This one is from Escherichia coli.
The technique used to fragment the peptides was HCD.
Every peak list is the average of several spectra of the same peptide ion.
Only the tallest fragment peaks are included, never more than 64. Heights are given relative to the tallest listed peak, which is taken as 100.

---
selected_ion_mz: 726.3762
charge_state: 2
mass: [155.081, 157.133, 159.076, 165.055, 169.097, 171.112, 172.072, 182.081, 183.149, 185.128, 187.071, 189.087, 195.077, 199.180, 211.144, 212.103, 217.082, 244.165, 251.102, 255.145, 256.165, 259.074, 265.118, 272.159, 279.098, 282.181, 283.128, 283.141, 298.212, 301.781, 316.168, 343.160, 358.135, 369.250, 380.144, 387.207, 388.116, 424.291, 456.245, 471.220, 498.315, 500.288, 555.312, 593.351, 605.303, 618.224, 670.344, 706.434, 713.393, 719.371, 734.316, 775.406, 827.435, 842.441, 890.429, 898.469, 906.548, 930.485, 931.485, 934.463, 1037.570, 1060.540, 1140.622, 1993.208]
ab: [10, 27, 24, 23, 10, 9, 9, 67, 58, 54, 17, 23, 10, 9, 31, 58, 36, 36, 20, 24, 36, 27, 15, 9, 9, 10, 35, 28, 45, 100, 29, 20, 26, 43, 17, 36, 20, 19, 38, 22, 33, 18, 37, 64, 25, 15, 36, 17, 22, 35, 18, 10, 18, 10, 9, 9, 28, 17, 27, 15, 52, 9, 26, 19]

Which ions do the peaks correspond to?
157.133 = a2 | 182.081 = y1 | 185.128 = b2 | 256.165 = int ALA | 265.118 = y2-18 | 272.159 = int SAL | 283.128 = y2 | 298.212 = b3 | 316.168 = int LAM | 343.160 = int PSSA | 369.250 = b4 | 380.144 = y3-18 | 387.207 = int ALAM | 456.245 = int PSSAL | 500.288 = b5 | 555.312 = int PSSALV | 842.441 = b9

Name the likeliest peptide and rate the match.
LALAMPSSALVDTY
Assignment confidence: 0.99
Other contenders: none close

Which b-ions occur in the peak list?
b2, b3, b4, b5 and b9.

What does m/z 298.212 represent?
You are looking at b3 at m/z 298.212, which corresponds to the first 3 residues (LAL), charge 1+.